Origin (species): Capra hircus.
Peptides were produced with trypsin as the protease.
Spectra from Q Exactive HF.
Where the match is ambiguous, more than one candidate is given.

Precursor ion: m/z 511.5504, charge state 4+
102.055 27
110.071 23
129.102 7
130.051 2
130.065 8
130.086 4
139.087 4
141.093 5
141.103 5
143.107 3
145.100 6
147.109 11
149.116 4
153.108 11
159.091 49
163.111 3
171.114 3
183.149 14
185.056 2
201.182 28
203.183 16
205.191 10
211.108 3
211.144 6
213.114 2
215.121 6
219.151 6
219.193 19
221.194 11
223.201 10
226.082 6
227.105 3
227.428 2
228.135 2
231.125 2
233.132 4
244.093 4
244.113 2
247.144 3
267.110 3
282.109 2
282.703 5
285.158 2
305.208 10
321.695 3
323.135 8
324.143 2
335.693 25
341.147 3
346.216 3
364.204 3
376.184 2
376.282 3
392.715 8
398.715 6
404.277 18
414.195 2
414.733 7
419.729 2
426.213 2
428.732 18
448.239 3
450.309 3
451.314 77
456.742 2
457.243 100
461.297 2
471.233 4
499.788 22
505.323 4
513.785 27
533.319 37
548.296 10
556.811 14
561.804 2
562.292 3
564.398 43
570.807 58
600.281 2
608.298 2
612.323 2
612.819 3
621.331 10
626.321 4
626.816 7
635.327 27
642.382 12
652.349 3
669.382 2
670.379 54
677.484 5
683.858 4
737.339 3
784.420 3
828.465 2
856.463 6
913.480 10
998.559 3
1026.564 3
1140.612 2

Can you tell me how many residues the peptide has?
Residues: 12.

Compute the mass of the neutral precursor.
2042.172 Da. Working: subtract the proton mass 1.00728 from the m/z, then multiply by 4.

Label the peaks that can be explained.
451.314 (y1), 564.398 (y2), 282.703 (y2(2+)), 677.484 (y3), 404.277 (b1), 533.319 (b2), 670.379 (b3), 335.693 (b3(2+)), 856.463 (b4), 428.732 (b4(2+)), 913.480 (b5), 457.243 (b5(2+)), 1026.564 (b6), 513.785 (b6(2+)), 1140.612 (b7), 570.807 (b7(2+)), 635.327 (b8(2+)), 683.858 (b9(2+)), 419.729 (b4-H2O(2+)), 448.239 (b5-H2O(2+)), 561.804 (b7-H2O(2+)), 562.292 (b7-NH3(2+)), 626.321 (b8-H2O(2+)), 626.816 (b8-NH3(2+)), 376.282 (a1), 505.323 (a2), 642.382 (a3), 828.465 (a4), 171.114 (int(GL)), 183.149 (int(PL-CO)), 211.144 (int(PL)), 226.082 (int(NE-H2O)), 228.135 (int(LN)), 244.093 (int(NE)), 323.135 (int(NEP-H2O)), 324.143 (int(HW)), 341.147 (int(NEP)), 414.195 (int(GLNE)), 471.233 (int(WGLN)), 102.055 (E immonium), 110.071 (H immonium), 159.091 (W immonium)

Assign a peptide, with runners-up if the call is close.
(+304.21)-VEHWGLNEPLLK(+304.21)
Assignment confidence: 0.99
Alternatives: n/a